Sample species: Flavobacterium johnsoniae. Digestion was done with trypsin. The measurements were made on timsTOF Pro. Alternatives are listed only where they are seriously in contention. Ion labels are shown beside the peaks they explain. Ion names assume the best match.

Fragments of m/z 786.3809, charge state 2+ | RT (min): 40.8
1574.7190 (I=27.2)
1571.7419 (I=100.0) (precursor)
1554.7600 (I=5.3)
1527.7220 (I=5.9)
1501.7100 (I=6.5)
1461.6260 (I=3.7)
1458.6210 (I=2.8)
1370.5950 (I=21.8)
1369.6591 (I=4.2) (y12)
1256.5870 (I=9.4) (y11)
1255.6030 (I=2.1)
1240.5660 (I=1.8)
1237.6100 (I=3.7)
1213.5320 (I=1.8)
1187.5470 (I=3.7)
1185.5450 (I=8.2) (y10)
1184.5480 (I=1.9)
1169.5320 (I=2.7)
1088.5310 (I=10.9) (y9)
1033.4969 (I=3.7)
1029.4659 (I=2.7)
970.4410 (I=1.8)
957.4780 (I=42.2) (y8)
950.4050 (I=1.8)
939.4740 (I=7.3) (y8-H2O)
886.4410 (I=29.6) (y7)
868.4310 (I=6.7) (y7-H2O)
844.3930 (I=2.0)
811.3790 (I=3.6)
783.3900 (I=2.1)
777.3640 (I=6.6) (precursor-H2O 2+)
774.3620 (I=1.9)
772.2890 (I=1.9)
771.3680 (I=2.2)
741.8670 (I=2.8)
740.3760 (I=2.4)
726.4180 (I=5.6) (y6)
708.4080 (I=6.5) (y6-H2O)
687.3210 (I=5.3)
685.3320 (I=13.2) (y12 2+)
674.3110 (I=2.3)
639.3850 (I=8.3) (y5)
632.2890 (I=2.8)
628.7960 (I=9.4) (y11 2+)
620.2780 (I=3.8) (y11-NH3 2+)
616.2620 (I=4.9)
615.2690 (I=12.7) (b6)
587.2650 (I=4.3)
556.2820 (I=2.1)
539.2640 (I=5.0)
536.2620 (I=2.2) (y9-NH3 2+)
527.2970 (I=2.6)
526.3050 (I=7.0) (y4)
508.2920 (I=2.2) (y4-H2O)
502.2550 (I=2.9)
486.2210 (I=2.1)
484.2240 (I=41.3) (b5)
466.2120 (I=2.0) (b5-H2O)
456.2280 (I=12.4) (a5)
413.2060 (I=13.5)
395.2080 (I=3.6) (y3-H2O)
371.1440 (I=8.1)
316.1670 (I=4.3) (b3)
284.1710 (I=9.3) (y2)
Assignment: AMLAN[-17.0265]MAC[+57.0215]SLIEHK
Match probability: 75%
Competing matches: none close
Observed mass: 1570.747 Da